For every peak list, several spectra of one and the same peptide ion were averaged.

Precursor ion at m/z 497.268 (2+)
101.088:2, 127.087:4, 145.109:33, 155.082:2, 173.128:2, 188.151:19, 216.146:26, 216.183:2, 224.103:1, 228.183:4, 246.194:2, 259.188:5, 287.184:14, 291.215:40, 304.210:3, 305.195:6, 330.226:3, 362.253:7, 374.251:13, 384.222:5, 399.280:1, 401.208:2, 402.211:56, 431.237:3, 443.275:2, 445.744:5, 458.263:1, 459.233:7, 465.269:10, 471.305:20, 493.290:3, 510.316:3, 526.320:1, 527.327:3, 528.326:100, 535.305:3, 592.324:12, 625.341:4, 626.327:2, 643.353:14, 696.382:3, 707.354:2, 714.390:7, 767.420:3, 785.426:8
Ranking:
1) [+144.1021]-AAN[+0.9840]GPM[+15.9949]K[+144.1021] (confidence 99%)
Modifications: an iTRAQ 4-plex tag on the N-terminus, deamidation on N3, oxidation on M6 and an iTRAQ 4-plex tag on K7 | Calculated monoisotopic mass: 992.5205 Da | Intensity explained: 82% | Backbone bonds with an ion: 5 of 6 | Protein match: Glyceraldehyde-3-phosphate dehydrogenase GAPB, chloroplastic (GAPB, P25857) | Protein positions: 348-354 | Taxon: Arabidopsis thaliana | Order not shown by the fragments: P5-M6
Peaks accounted for:
y1 +K[+144.1021]	291.22
y3 +PM[+15.9949]	535.31
y4 +G	592.32
y5 +N[+0.9840]	707.35
b1 +[+144.1021]-A	216.15
b2 +A	287.18
b3 +N[+0.9840]	402.21
b4 +G	459.23
y2-CH4SO	374.25
y3-CH4SO	471.31
y4-CH4SO	528.33
y5-CH4SO	643.35
y6-CH4SO	714.39
a1	188.15
a2	259.19
a4	431.24
p-CH4SO^2+	465.27
intact tag	145.11

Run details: The sample comes from Arabidopsis thaliana. The spectra were recorded with HCD fragmentation.